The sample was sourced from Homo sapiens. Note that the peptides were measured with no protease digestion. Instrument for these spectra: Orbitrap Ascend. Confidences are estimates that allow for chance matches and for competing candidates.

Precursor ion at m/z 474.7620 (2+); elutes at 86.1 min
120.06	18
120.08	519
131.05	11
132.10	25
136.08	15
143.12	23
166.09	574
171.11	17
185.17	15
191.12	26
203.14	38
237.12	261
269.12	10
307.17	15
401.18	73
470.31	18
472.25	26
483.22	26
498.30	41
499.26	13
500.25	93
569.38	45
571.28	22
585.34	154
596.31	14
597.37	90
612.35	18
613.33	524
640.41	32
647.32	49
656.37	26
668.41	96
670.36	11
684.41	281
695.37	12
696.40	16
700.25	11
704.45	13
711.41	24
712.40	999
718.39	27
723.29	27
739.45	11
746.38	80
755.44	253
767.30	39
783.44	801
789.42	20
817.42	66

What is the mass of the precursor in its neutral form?
With 1.00728 as the proton mass, (m/z − 1.00728) × 2 = 947.509 Da.

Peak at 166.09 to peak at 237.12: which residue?
The spacing of 71.03 matches alanine (A), whose residue mass is 71.04.

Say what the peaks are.
166.09 y1 +F; 237.12 y2 +A; 704.45 y6; 401.18 b3 +DER; 500.25 b4 +V; 613.33 b5 +L; 307.17 b5^2; 712.40 b6 +V; 783.44 b7 +A; 483.22 b4-NH3; 596.31 b5-NH3; 695.37 b6-NH3; 472.25 a4; 585.34 a5; 684.41 a6; 755.44 a7; 143.12 int. VA-CO; 171.11 int. VA; 498.30 int. ERVL; 120.08 immonium F

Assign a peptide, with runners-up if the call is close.
DERVLVAF
Confidence: 0.99

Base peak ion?
The signal at m/z 712.40 corresponds to b6, namely the first 6 residues (DERVLV), charge 1+.

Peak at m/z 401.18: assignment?
The peak at m/z 401.18 comes from b3, that is, the first 3 residues (DER), charge 1+.

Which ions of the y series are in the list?
y1, y2 and y6.